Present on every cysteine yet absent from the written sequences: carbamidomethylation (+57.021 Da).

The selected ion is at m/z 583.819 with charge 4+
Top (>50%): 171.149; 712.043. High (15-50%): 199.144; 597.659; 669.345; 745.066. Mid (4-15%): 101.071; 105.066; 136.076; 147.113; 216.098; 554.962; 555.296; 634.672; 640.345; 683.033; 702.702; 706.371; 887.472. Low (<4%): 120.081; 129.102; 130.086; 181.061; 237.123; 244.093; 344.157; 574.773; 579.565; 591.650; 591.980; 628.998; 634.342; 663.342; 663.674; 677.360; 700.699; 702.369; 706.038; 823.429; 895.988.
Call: VVSQQPFVGYRGPRELSERK
Certainty: high, 90%
Calculated mass: 2331.2448 Da; Share of listed intensity explained: 75%; Protein match: Long-chain fatty acid transport protein 5 (SLC27A5, Q9Y2P5); Position in protein: 499-518; Order taken from the database: P6-S17
Matched peaks:
101.07 → imm(Q)
120.08 → imm(F)
129.10 → y(1)-H2O
130.09 → y(1)-NH3
136.08 → imm(Y)
147.11 → y(1)
171.15 → a(2)
199.14 → b(2)
216.10 → internal SQ
344.16 → internal SQQ
579.57 → prec-NH3^4+
597.66 → y(15)^3+
634.34 → b(17)^3+
634.67 → b(17)^3+ isotope
640.35 → y(16)^3+
677.36 → b(18)^3+
683.03 → y(17)^3+
712.04 → y(18)^3+
745.07 → y(19)^3+
887.47 → y(15)-NH3^2+
895.99 → y(15)^2+

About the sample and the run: Taxon: Homo sapiens. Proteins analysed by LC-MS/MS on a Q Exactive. Proteolytic enzyme: trypsin. Fragmentation was done with HCD.